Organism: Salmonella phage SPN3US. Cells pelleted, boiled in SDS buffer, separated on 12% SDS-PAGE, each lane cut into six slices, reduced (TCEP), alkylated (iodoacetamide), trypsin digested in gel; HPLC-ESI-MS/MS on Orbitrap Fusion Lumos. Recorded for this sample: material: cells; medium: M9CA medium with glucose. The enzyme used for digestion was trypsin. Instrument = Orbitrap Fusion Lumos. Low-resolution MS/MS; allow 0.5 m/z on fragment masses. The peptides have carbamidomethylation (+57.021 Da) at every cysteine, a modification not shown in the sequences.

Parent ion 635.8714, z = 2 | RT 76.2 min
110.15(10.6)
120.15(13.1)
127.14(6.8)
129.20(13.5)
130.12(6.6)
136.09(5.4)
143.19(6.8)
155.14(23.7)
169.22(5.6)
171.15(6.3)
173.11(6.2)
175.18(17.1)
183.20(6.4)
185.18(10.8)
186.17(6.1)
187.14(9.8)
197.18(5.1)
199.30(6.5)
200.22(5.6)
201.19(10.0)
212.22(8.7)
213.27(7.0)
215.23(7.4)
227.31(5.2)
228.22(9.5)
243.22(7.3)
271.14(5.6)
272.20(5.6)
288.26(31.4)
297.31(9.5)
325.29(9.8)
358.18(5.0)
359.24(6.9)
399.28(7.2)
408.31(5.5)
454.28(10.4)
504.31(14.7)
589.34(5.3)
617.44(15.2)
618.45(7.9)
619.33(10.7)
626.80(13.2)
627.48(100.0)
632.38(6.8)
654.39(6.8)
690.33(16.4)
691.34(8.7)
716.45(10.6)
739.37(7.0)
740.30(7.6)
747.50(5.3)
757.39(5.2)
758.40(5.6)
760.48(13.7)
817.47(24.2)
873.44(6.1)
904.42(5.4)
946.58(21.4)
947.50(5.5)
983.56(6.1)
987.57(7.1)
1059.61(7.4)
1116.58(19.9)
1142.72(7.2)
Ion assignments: {"175.18": "y1 +R", "288.26": "y2 +L", "504.31": "y4 +SE", "617.44": "y5 +L", "716.45": "y6 +V", "817.47": "y7 +T", "946.58": "y8 +E", "1059.61": "y9 +I", "1116.58": "y10 +G", "155.14": "b1 +[Delta:H(2)C(2)]-K", "212.22": "b2 +G", "325.29": "b3 +I", "454.28": "b4 +E", "654.39": "b6 +TV", "983.56": "b9 +LSE", "271.14": "y2-NH3", "399.28": "y3-H2O", "127.14": "a1", "297.31": "a3", "626.80": "parent-H2O 2+", "618.45": "y5 isotope", "947.50": "y8 isotope"}
Candidates, best first: {"[Delta:H(2)C(2)]-KGIETVLSELR": "fair"}
Observed mass: 1269.728 Da